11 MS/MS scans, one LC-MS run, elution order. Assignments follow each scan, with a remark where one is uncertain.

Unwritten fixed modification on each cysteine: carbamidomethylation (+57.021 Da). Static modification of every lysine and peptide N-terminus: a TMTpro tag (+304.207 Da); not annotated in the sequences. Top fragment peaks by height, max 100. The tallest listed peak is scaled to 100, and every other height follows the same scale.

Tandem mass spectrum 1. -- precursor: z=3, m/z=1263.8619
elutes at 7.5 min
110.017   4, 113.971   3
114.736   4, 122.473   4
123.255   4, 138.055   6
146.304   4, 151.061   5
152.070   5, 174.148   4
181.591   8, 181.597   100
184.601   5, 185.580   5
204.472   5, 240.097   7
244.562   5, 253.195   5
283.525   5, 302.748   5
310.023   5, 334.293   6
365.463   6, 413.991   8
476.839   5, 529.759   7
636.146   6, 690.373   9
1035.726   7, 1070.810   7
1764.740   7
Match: not identified
Precursor neutral mass: 3788.564 Da

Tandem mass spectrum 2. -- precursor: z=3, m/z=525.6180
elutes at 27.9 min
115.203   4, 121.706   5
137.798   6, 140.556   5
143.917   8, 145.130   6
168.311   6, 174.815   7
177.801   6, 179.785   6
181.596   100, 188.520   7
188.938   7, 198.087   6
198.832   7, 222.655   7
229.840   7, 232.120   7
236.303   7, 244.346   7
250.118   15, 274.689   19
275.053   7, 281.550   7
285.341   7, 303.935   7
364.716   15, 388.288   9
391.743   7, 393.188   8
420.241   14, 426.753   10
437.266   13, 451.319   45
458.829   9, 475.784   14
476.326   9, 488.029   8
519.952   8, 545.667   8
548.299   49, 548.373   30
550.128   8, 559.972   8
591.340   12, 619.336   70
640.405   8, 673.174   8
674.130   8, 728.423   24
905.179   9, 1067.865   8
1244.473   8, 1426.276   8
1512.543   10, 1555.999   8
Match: DQAIQS(+79.97)PK
ID confidence: 0.55
Other contenders: nothing close
Precursor neutral mass: 1573.832 Da
Assignments: 619.336 b3, 548.299 b2, 451.319 y1, 548.373 y2, 274.689 y2++, 420.241 b1, 591.340 a3

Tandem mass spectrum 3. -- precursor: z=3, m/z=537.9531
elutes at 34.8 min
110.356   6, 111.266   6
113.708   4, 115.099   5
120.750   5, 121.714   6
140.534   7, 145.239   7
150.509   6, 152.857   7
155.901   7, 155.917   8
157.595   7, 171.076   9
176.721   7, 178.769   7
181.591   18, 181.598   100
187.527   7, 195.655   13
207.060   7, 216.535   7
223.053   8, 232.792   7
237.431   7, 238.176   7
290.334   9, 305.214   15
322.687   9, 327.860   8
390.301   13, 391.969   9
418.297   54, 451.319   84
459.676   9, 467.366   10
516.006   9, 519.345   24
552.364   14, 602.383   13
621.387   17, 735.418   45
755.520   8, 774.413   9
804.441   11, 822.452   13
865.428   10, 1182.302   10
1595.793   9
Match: ITTDSAS(+79.97)TK
ID confidence: 0.98
Other contenders: nothing close
Mass error: -2.4 ppm | Intensity explained: 43% | Precursor neutral mass: 1610.837 Da
Assignments: 451.319 y1, 418.297 b1, 735.418 b4, 519.345 b2, 621.387 y3-H3PO4, 305.214 cleaved tag, 552.364 y2, 602.383 b3-H2O, 390.301 a1, 822.452 b5, 804.441 b5-H2O

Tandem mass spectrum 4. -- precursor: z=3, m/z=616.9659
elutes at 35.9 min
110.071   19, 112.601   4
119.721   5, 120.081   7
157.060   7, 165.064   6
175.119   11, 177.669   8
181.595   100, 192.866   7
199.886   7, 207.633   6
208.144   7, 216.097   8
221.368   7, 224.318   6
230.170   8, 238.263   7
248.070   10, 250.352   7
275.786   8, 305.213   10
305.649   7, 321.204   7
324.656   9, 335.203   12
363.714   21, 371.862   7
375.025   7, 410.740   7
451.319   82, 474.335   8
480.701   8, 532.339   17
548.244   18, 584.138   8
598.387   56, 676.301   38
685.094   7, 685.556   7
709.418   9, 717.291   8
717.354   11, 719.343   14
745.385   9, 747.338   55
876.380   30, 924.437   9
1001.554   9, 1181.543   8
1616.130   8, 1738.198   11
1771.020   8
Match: Y(+79.97)QAECSQFK
ID confidence: 0.90
Other contenders: nothing close
Mass error: -0.8 ppm | Intensity explained: 41% | Precursor neutral mass: 1847.876 Da
Assignments: 451.319 y1, 598.387 y2, 747.338 b3, 676.301 b2, 876.380 b4, 548.244 b1, 719.343 a3, 305.213 cleaved tag, 709.418 y3-NH3, 120.081 imm. F

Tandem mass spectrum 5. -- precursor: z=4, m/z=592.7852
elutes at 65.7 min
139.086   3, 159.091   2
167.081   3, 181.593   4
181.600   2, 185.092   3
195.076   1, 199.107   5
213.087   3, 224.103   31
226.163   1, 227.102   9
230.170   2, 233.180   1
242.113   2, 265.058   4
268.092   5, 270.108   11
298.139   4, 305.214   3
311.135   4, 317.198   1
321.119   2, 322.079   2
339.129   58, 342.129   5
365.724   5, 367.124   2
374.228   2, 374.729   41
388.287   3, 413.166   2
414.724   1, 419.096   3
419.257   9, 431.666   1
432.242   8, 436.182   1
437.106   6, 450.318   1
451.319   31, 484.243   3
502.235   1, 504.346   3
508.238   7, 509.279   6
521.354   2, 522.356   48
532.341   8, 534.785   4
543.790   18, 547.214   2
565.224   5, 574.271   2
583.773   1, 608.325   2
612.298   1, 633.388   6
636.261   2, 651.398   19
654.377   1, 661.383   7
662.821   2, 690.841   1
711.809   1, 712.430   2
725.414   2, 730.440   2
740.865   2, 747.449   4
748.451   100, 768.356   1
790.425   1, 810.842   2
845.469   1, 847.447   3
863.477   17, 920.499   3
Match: unidentified
Precursor neutral mass: 2367.112 Da

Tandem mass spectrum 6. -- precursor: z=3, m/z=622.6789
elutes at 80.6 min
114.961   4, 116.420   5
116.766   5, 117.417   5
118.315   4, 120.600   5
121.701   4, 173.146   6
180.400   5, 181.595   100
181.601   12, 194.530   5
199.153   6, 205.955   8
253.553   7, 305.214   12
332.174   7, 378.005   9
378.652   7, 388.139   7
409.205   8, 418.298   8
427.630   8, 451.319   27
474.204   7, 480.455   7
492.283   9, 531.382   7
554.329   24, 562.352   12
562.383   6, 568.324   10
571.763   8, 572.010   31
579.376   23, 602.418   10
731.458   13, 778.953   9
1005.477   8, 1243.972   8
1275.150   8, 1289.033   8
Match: LIAEGT(+79.97)M(+15.99)VTVK
ID confidence: 0.25
Other contenders: LIAEGTM(+15.99)VT(+79.97)VK (0.20)
Too few site-determining ions to place the modification firmly.
Precursor neutral mass: 1865.015 Da
Assignments (first sequence): 451.319 y1, 731.458 b4, 305.214 cleaved tag, 602.418 b3, 418.298 b1, 531.382 b2

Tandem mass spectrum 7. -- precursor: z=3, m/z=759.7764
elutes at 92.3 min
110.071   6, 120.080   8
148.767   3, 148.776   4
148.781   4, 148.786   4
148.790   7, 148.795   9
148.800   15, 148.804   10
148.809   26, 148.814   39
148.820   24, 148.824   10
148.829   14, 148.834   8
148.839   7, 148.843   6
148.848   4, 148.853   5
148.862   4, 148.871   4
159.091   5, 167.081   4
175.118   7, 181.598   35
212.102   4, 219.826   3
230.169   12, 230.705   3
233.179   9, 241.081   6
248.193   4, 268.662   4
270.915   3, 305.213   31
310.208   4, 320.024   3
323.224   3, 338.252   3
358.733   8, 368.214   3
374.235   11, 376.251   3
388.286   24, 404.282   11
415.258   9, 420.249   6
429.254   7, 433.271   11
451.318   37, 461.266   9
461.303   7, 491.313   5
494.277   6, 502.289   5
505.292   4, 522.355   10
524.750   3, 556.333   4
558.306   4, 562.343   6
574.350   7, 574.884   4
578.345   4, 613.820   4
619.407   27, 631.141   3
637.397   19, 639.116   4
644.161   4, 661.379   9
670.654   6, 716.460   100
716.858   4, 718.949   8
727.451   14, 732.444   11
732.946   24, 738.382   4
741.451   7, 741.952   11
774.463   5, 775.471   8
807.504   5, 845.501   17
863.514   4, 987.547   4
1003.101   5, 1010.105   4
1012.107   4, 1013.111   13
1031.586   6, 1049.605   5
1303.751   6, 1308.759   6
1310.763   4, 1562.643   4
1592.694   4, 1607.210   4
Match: S(+79.97)SISLAWKPPAK
ID confidence: 0.70
Other contenders: SS(+79.97)ISLAWKPPAK (0.20); SSIS(+79.97)LAWKPPAK (0.05)
Too few site-determining ions to place the modification firmly.
Precursor neutral mass: 2276.307 Da
Assignments (first sequence): 716.460 y4, 451.318 y1, 305.213 cleaved tag, 619.407 y3, 845.501 b6-H3PO4, 732.444 b8-H3PO4++, 522.355 y2, 461.266 b2-H3PO4, 661.379 b4-H3PO4, 358.733 y4++, 574.350 b3-H3PO4, 1031.586 b7-H3PO4, 774.463 b5-H3PO4, 159.091 imm. W, 310.208 y3++, 574.884 y5++

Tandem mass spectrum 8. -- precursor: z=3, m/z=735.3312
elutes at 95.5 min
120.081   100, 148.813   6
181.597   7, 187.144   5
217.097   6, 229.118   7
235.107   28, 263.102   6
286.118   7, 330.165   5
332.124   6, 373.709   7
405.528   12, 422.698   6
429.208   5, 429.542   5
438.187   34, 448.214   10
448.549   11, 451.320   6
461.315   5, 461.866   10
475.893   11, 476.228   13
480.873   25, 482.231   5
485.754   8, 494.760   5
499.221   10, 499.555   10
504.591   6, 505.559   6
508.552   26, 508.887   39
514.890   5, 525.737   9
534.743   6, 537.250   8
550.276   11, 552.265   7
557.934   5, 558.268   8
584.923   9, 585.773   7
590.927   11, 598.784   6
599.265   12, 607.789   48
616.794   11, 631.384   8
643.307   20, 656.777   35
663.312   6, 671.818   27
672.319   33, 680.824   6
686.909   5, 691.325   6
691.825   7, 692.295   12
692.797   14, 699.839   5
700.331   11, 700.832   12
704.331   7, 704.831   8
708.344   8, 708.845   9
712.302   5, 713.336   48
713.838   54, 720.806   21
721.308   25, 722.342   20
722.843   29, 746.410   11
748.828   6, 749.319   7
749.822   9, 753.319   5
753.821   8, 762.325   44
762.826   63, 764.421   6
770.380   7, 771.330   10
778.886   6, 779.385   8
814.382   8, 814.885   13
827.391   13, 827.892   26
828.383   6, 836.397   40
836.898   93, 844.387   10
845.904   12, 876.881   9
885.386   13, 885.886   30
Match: no reliable match
Precursor neutral mass: 2202.972 Da

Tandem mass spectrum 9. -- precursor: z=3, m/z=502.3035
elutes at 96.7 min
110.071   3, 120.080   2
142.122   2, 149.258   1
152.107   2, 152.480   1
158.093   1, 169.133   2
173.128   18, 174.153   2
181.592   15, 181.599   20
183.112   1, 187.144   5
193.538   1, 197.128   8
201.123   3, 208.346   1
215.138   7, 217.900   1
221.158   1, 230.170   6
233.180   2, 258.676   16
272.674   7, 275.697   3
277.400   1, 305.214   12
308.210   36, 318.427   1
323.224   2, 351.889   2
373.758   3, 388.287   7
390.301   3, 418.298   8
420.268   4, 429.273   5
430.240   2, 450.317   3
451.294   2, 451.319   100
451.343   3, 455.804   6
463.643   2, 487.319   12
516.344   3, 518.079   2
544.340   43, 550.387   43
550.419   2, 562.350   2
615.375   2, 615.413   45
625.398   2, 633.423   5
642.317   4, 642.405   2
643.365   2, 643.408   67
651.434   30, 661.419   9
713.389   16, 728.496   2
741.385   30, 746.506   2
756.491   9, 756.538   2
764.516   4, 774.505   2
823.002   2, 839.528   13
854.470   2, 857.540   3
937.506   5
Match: LS(+79.97)GVLTVK
ID confidence: 0.98
Other contenders: nothing close
Mass error: -2.4 ppm | Intensity explained: 64% | Precursor neutral mass: 1503.889 Da
Assignments: 451.319 y1, 643.408 b4-H3PO4, 550.387 y2, 544.340 b3-H3PO4, 651.434 y3, 741.385 b4, 173.128 internal TV-CO, 713.389 a4, 487.319 b2-H3PO4, 305.214 cleaved tag, 756.491 b5-H3PO4, 418.298 b1, 197.128 internal LT-H2O, 215.138 internal LT, 937.506 b6-H2O, 187.144 internal LT-CO, 633.423 y3-H2O, 642.317 b3, 764.516 y4, 275.697 y2++, 390.301 a1, 373.758 y4-H2O++, 857.540 b6-H3PO4, 201.123 internal TV, 854.470 b5, 746.506 y4-H2O, 183.112 internal TV-H2O

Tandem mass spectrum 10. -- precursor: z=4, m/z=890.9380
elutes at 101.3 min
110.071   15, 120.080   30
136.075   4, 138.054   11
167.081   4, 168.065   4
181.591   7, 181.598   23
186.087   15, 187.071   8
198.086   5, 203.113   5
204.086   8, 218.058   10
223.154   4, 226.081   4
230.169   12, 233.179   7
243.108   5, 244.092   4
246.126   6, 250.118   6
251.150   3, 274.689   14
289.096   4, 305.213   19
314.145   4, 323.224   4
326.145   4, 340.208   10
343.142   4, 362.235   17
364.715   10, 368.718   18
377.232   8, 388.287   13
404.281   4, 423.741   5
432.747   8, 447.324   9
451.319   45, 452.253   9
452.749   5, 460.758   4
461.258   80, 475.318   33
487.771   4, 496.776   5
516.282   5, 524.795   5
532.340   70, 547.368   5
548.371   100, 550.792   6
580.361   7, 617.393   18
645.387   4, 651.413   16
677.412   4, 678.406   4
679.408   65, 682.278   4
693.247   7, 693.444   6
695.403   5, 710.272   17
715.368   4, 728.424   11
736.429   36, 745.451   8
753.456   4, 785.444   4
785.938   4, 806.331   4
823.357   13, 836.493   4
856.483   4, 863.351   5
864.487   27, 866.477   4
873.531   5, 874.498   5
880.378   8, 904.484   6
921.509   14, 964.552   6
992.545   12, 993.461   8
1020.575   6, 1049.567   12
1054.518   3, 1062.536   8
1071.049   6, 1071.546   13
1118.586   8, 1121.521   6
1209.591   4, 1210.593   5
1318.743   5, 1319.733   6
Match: HQPVM(+15.99)AHNIS(+79.97)AY(+79.97)LREARGGPSIDEK
ID confidence: 0.35
Other contenders: nothing close
Precursor neutral mass: 3559.723 Da
Assignments: 451.319 y1, 305.213 cleaved tag, 110.071 imm. H, 1049.567 y7, 992.545 y6, 580.361 y2, 516.282 y7-H2O++, 496.776 y6++, 866.477 y13++, 487.771 y6-H2O++, 136.075 imm. Y

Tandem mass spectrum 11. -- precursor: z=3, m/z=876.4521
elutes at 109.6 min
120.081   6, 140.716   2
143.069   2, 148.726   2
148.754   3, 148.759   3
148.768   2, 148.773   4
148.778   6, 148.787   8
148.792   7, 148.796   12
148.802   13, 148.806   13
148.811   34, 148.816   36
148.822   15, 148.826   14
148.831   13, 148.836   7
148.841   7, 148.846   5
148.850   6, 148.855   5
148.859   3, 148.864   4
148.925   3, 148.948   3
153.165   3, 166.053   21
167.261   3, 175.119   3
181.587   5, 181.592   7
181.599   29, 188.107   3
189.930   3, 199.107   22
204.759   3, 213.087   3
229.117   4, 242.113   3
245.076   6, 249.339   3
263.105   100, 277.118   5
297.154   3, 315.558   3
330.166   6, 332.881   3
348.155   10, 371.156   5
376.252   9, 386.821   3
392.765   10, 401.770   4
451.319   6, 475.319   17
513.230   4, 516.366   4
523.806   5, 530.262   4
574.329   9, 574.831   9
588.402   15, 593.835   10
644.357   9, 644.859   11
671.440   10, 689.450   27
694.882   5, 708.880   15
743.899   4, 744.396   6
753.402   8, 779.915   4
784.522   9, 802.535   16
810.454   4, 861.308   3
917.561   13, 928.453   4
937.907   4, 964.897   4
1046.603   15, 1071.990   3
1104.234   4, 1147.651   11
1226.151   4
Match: not identified
Precursor neutral mass: 2626.334 Da

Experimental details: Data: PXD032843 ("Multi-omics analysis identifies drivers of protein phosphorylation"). Source organism: Mus musculus. The sample: strain: Collaborative Cross strains (mixed in multiplex); material: heart; treatment: fasted 6 hours; extract: Fe-NTA phosphopeptide enrichment; multiplexed samples: male and female mice of 58 Collaborative Cross strains plus pooled reference. The proteins underwent trypsin digestion. Fragmentation used: HCD.